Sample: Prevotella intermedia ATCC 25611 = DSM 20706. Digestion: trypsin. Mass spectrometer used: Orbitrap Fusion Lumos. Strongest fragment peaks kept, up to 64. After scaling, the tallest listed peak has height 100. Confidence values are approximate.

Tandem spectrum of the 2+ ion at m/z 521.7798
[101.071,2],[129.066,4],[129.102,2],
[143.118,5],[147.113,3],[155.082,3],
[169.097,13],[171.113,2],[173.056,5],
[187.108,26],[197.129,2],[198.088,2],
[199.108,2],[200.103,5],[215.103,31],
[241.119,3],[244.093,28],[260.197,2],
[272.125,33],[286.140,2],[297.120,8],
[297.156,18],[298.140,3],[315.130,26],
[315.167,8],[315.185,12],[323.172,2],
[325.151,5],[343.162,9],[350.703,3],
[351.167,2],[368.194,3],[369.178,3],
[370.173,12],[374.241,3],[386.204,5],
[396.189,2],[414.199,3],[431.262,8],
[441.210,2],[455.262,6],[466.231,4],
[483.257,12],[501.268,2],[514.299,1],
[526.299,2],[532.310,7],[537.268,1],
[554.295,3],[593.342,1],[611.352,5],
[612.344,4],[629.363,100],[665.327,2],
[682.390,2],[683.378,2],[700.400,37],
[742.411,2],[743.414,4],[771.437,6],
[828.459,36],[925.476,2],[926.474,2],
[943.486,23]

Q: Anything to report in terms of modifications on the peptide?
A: Negative.

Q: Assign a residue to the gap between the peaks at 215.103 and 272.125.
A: Gap of 57.022 observed, consistent with residue mass 57.021 for glycine (G).

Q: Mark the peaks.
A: 147.113 y1 +K | 260.197 y2 +I | 374.241 y3 +N | 431.262 y4 +G | 532.310 y5 +T | 629.363 y6 +P | 315.185 y6++ | 700.400 y7 +A | 350.703 y7++ | 771.437 y8 +A | 828.459 y9 +G | 943.486 y10 +D | 215.103 b2 +VD | 272.125 b3 +G | 343.162 b4 +A | 414.199 b5 +A | 129.102 y1-H2O | 514.299 y5-H2O | 611.352 y6-H2O | 682.390 y7-H2O | 683.378 y7-NH3 | 925.476 y10-H2O | 325.151 b4-H2O | 396.189 b5-H2O | 187.108 a2 | 315.167 a4 | 386.204 a5 | 101.071 internal GA-CO | 129.066 internal GA | 169.097 internal AP | 171.113 internal PT-CO | 173.056 internal DG | 199.108 internal PT | 200.103 internal GAA | 244.093 internal DGA | 297.156 internal GAAP | 315.130 internal DGAA | 370.173 internal PTGN | 483.257 internal PTGNI

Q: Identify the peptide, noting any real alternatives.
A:
#1 VDGAAPTGNIK - 0.99

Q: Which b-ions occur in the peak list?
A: b2, b3, b4 and b5.

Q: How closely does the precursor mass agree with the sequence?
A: The calculated m/z equals 521.7800; accordingly, the error equals -0.4 ppm.

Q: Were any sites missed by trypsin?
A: Count: 0.